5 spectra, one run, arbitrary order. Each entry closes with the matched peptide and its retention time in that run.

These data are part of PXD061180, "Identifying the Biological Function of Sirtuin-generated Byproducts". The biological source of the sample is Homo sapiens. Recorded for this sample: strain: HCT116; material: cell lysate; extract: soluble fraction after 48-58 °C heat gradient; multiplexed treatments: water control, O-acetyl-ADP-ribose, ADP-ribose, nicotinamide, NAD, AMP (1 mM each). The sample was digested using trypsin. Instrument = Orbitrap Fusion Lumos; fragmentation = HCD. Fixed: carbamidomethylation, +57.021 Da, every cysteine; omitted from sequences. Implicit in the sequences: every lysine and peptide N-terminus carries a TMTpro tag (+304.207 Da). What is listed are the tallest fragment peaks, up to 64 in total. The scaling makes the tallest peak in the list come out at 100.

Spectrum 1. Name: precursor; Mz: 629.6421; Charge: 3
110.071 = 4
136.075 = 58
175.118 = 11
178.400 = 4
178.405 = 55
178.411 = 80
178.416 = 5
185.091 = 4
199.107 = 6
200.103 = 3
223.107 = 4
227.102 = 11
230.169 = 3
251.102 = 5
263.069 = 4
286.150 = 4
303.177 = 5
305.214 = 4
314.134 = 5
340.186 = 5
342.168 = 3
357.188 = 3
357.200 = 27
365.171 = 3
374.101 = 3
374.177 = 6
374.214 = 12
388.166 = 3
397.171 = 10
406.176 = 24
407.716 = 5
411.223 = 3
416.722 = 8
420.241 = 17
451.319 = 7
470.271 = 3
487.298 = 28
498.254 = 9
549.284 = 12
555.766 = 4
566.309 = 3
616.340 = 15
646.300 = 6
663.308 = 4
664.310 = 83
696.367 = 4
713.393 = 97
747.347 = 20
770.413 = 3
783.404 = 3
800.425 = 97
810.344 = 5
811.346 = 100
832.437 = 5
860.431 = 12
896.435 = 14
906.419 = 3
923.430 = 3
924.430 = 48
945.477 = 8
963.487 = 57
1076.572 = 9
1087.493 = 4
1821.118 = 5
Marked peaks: 175.118: y1 +R | 303.177: y2 +Q | 374.214: y3 +A | 487.298: y4 +L | 616.340: y5 +E | 713.393: y6 +P | 357.200: y6 2+ | 800.425: y7 +S | 963.487: y8 +Y | 1076.572: y9 +L | 420.241: b1 +D | 549.284: b2 +E | 664.310: b3 +D | 811.346: b4 +M(ox) | 924.430: b5 +L | 1087.493: b6 +Y | 286.150: y2-NH3 | 357.188: y3-NH3 | 470.271: y4-NH3 | 696.367: y6-NH3 | 783.404: y7-NH3 | 945.477: y8-H2O | 646.300: b3-H2O | 747.347: b4-CH4SO | 860.431: b5-CH4SO | 906.419: b5-H2O | 896.435: a5 | 185.091: int SP | 199.107: int PE-CO | 200.103: int AQ | 223.107: int YS-CO | 227.102: int PE | 251.102: int YS | 263.069: int DM(ox) | 314.134: int SPE | 340.186: int PEL | 411.223: int PELA | 136.075: imm Y | 305.214: tag ion
Sequences that fit:
  DEDM(ox)LYSPELAQR - 99%
RT: 24.3 min

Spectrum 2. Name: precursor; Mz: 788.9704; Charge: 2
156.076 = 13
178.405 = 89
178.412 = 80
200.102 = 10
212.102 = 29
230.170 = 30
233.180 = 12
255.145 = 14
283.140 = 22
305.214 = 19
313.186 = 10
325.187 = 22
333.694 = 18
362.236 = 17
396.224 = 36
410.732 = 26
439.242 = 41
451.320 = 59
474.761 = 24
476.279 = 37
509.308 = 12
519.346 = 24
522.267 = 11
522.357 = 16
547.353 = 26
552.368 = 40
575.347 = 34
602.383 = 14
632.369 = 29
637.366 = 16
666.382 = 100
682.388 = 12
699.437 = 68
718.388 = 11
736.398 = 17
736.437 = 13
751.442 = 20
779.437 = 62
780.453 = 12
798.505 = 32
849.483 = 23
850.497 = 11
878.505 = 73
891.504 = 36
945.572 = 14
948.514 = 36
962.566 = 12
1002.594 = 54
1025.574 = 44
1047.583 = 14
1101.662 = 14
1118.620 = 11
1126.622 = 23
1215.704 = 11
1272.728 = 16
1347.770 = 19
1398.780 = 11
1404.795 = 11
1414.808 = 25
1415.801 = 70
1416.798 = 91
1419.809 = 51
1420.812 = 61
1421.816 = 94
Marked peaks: 451.320: y1 +K | 552.368: y2 +T | 699.437: y3 +F | 798.505: y4 +V | 945.572: y5 +F | 1002.594: y6 +G | 1101.662: y7 +V | 1215.704: y8 +N | 362.236: b1 +G | 476.279: b2 +N | 575.347: b3 +V | 632.369: b4 +G | 779.437: b5 +F | 878.505: b6 +V | 1025.574: b7 +F | 1126.622: b8 +T | 547.353: a3 | 751.442: a5 | 780.453: prec-NH3 2+ | 305.214: tag ion
Sequences that fit:
  GNVGFVFTK - 99%
Another precursor seems to contribute: GCITIIGGGDTATCCAK [z=3] - 522.267: b2 | 522.357: y2 | 682.388: y3 | 736.398: b4 | 849.483: b5 | 962.566: b6
RT: 57.8 min

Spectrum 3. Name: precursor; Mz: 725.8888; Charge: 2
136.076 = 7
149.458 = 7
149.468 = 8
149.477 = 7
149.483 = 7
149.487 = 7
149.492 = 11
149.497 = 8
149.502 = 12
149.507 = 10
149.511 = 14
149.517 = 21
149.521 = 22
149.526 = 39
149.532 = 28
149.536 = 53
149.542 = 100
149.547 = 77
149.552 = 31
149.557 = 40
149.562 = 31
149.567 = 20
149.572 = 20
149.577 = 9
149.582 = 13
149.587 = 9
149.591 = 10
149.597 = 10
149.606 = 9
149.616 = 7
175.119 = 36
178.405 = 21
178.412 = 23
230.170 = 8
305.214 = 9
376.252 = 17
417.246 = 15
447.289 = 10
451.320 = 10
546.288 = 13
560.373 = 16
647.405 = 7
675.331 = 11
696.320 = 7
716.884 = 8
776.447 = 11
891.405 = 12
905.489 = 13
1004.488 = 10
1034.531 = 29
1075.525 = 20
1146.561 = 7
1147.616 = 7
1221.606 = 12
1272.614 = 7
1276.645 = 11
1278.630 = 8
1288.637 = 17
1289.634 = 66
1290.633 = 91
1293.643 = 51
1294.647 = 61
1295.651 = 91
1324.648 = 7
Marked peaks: 175.119: y1 +R | 417.246: y3 +LE | 546.288: y4 +E | 675.331: y5 +E | 891.405: y7 +SE | 1004.488: y8 +L | 1075.525: y9 +A | 376.252: b1 +A | 447.289: b2 +A | 560.373: b3 +L | 647.405: b4 +S | 776.447: b5 +E | 905.489: b6 +E | 1034.531: b7 +E | 1147.616: b8 +L | 716.884: prec-H2O 2+ | 305.214: tag ion
Sequences that fit:
  AALSEEELER - 99%
RT: 19.2 min

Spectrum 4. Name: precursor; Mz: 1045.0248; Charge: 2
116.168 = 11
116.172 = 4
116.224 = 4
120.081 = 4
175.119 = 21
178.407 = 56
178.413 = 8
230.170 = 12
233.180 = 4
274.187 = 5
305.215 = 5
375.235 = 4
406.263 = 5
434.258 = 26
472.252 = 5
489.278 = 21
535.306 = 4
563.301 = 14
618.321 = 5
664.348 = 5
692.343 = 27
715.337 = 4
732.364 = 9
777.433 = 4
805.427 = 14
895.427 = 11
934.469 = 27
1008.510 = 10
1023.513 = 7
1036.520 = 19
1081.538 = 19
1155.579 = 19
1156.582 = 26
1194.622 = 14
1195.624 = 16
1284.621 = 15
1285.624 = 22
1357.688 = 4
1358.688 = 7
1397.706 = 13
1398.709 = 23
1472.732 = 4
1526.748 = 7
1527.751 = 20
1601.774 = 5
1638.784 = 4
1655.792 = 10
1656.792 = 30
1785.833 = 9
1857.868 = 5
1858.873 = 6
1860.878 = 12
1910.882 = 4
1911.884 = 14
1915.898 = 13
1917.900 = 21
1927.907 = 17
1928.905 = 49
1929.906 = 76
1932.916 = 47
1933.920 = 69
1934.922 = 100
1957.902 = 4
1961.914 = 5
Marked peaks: 175.119: y1 +R | 274.187: y2 +V | 375.235: y3 +T | 489.278: y4 +N | 618.321: y5 +E | 732.364: y6 +N | 895.427: y7 +Y | 1008.510: y8 +L | 1155.579: y9 +F | 1284.621: y10 +E | 1397.706: y11 +I | 1526.748: y12 +E | 1655.792: y13 +E | 434.258: b1 +E | 563.301: b2 +E | 692.343: b3 +E | 805.427: b4 +I | 934.469: b5 +E | 1081.538: b6 +F | 1194.622: b7 +L | 1357.688: b8 +Y | 472.252: y4-NH3 | 715.337: y6-NH3 | 406.263: a1 | 535.306: a2 | 664.348: a3 | 777.433: a4 | 1036.520: prec-NH3 2+ | 120.081: imm F | 305.215: tag ion | 1156.582: y9 iso1 | 1195.624: b7 iso1 | 1285.624: y10 iso1
Sequences that fit:
  EEEIEFLYNENTVR - 99%
RT: 56.5 min

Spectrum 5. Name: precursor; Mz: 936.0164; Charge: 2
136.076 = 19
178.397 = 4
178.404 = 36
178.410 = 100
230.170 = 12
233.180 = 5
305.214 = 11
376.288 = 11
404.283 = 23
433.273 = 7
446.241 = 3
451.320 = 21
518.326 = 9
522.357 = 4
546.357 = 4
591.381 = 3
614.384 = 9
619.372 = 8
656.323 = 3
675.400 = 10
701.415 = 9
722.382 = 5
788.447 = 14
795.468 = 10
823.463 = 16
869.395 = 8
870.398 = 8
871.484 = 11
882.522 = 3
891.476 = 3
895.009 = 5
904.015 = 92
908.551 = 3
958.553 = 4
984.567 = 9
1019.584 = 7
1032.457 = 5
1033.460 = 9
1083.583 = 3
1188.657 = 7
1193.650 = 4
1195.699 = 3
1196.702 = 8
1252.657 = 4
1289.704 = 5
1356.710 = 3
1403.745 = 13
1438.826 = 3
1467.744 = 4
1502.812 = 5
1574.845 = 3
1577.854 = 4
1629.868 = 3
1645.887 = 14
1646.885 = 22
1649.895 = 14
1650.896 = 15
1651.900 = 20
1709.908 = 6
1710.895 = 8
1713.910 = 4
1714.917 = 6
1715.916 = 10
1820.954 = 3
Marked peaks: 451.320: y1 +K | 614.384: y2 +Y | 701.415: y3 +S | 788.447: y4 +S | 1252.657: y8 | 1467.744: y10 +NT | 404.283: b1 +V | 518.326: b2 +N | 619.372: b3 +T | 823.463: b5 +GF | 1083.583: b7 +LM(ox) | 871.484: y5-CH4SO | 984.567: y6-CH4SO | 1188.657: y8-CH4SO | 1289.704: y9-CH4SO | 1403.745: y10-CH4SO | 1019.584: b7-CH4SO | 1193.650: b9-CH4SO | 1356.710: b10-CH4SO | 376.288: a1 | 591.381: a3 | 795.468: a5 | 904.015: prec-CH4SO 2+ | 136.076: imm Y | 305.214: tag ion
Sequences that fit:
  VNTGFLM(ox)SSYK - 99%
RT: 47.3 min